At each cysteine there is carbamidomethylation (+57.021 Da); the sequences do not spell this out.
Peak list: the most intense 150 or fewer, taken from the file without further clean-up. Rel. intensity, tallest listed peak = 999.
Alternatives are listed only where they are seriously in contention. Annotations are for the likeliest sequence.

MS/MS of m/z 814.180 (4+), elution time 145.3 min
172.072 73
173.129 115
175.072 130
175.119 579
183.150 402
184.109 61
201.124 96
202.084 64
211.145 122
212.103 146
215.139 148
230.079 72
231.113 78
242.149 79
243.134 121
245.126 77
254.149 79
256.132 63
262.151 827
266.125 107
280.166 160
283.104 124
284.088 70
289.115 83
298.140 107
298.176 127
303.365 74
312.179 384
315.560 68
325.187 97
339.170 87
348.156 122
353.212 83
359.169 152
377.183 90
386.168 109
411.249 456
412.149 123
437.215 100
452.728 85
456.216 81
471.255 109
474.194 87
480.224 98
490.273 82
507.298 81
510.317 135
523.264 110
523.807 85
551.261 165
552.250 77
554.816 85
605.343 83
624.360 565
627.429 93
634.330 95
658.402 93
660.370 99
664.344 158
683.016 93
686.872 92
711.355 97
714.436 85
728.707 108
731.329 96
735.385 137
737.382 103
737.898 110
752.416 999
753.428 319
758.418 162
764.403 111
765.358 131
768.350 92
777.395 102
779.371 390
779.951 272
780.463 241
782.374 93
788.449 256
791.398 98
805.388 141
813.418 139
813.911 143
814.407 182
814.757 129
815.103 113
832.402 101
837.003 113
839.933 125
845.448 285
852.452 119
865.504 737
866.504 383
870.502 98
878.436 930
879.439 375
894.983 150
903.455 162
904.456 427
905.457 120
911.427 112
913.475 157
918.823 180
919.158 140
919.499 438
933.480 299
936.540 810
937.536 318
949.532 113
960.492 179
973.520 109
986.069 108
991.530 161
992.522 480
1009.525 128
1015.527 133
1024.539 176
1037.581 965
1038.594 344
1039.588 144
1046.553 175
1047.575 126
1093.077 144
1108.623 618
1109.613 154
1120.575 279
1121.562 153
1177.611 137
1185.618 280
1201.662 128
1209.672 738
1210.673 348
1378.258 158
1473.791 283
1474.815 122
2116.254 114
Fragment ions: 173.129 int. LS-CO, 175.072 b2, 175.119 y1, 183.150 int. PL-CO, 184.109 int. NP-CO, 201.124 int. LS, 202.084 int. SN, 211.145 int. PL, 212.103 int. NP, 215.139 int. LQ(deam)-CO, 242.149 int. QL, 243.134 int. LQ(deam), 266.125 int. HQ, 280.166 int. PLS-H2O, 289.115 b3, 298.176 int. PLS, 312.179 y2, 325.187 int. NPL, 386.168 b4, 411.249 y3, 510.317 y4, 554.816 y10++, 605.343 y11++, 624.360 y5, 686.872 y12++, 735.385 y6-NH3, 752.416 y6, 852.452 y23+++, 865.504 y7, 866.504 y7 13C, 936.540 y8, 937.536 y8 13C, 1015.527 y18-H2O++, 1024.539 y18++, 1037.581 y9, 1038.594 y9 13C, 1039.588 y9 13C2, 1093.077 y19++, 1108.623 y10, 1177.611 y21-NH3++, 1209.672 y11, 1210.673 y11 13C, 1473.791 y13
Sequence: SSNPLSLLASVHQLQ(deam)GFTYTATAIQNVVHR
Match probability: 60%
Lower-ranked matches: SSNPLSLLASVHQ(deam)LQGFTYTATAIQNVVHR (confidence 30%); SSN(deam)PLSLLASVHQLQGFTYTATAIQNVVHR (confidence 5%)
Measured neutral mass: 3252.691 Da

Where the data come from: Taxon: Homo sapiens. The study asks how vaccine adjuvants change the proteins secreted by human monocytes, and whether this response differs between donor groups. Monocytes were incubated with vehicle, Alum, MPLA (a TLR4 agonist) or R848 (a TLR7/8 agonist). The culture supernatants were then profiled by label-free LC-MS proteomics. The sample: material: monocyte culture supernatant (secretome); method: SDS-PAGE in-gel digest, nanoLC-MS/MS Q Exactive HCD, label-free. Digestion was done with trypsin. The spectra were recorded with HCD fragmentation.